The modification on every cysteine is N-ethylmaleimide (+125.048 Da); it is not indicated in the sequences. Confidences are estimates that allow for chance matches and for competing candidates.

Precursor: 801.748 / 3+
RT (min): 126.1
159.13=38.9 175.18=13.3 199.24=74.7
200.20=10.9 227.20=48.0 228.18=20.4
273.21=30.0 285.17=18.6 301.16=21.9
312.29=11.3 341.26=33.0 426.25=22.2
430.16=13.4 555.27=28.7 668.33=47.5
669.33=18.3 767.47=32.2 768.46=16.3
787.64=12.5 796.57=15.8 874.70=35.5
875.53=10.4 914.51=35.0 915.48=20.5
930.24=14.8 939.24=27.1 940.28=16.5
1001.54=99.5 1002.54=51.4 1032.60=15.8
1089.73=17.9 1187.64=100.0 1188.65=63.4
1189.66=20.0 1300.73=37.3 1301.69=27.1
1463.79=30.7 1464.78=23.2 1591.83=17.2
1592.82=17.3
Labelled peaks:
  175.18 y(1)
  312.29 y(2)
  426.25 y(3)
  555.27 y(4)
  668.33 y(5)
  767.47 y(6)
  914.51 y(7)
  1001.54 y(8)
  1187.64 y(9)
  1300.73 y(10)
  1463.79 y(11)
  1591.83 y(12)
  796.57 y(12)++
  874.70 y(14)++
  939.24 y(15)++
  227.20 b(2)
  341.26 b(3)
  787.64 y(12)-H2O++
  930.24 y(15)-H2O++
  199.24 a(2)
  159.13 imm. W
  669.33 y(5) M+1
  768.46 y(6) M+1
  915.48 y(7) M+1
  1002.54 y(8) M+1
  1188.65 y(9) M+1
  1301.69 y(10) M+1
  1464.78 y(11) M+1
  1592.82 y(12) M+1
ID: ILNWEGVQYLWSFVLENHR
Assignment confidence: confident, 99%
Competing matches: none close
Modified residues: none; Explained intensity: 84%; Bonds covered: 16 of 18; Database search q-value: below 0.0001; From protein: Actin-like protein 8 (ACTL8, Q9H568); Organism: Homo sapiens; Observed mass: 2402.222 Da; Residues the ladder does not order: G6-V7

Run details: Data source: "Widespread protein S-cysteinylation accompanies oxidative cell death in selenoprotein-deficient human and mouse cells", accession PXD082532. The study's record names Homo sapiens and Mus musculus. Conditions of this sample: extract: in-gel tryptic digest. Digest: trypsin. Mass spectrometer Orbitrap Fusion Lumos, fragmentation HCD. Fragment masses are of low resolution, good to about 0.5 m/z.